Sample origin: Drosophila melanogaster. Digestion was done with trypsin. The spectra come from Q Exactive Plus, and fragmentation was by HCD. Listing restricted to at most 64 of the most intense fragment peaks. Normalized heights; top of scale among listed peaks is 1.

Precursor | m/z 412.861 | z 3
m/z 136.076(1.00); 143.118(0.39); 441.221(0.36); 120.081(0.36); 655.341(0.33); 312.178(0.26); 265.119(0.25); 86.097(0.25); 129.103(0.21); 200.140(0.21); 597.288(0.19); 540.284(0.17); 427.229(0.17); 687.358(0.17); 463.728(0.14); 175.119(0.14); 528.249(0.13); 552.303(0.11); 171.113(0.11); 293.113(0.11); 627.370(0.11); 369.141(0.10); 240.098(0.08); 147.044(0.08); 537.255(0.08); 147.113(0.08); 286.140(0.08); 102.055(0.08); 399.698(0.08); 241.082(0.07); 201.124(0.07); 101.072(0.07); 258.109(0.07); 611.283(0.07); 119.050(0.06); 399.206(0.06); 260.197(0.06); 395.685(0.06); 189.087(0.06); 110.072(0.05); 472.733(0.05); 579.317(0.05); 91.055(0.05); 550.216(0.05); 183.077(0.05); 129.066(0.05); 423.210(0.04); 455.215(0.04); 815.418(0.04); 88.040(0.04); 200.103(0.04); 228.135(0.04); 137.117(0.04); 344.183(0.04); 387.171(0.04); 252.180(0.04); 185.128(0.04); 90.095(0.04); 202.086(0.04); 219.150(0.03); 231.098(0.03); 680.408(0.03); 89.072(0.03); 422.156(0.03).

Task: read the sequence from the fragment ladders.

In neutral form, the 3+ precursor at m/z 412.861 has a mass of 1235.561 Da.

y-ion series, C-terminus onward, starting at 19.018 (water plus a proton):
y1 175.119: +156.101 = R
y2 312.178: +137.059 = H
y3 441.221: +129.043 = E
y4 540.284: +99.063 = V
y5 687.358: +147.074 = F
y6 815.418: +128.060 = Q
From: last y ion; to: whole peptide (MH+); difference: 421.15 = an unresolved gap

With a proton (1.007) as the starting point, the b ladder from the N-terminus reads:
b2 293.113: +292.106 = possibly E + Y (order not shown)
b3 422.156: +129.043 = E
b4 550.216: +128.060 = Q

Together the steps give [gap 292.106]EQFVEHR, with each open stretch written as its mass.

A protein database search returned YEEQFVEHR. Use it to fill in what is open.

The gap of 292.106 is YE, calculated 292.106.
Its calculated mass is 1235.557 Da, and the precursor gives 1235.561.

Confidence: 0.99
Ions assigned:
175.119  y1
312.178  y2
441.221  y3
540.284  y4
687.358  y5
344.183  y5++
815.418  y6
472.733  y7++
537.255  y8++
293.113  b2
422.156  b3
550.216  b4
423.210  y3-H2O
399.206  y6-H2O++
399.698  y6-NH3++
463.728  y7-H2O++
528.249  y8-H2O++
265.119  a2
240.098  int(EQ-H2O)
258.109  int(EQ)
101.072  Q immonium
102.055  E immonium
110.072  H immonium
120.081  F immonium
136.076  Y immonium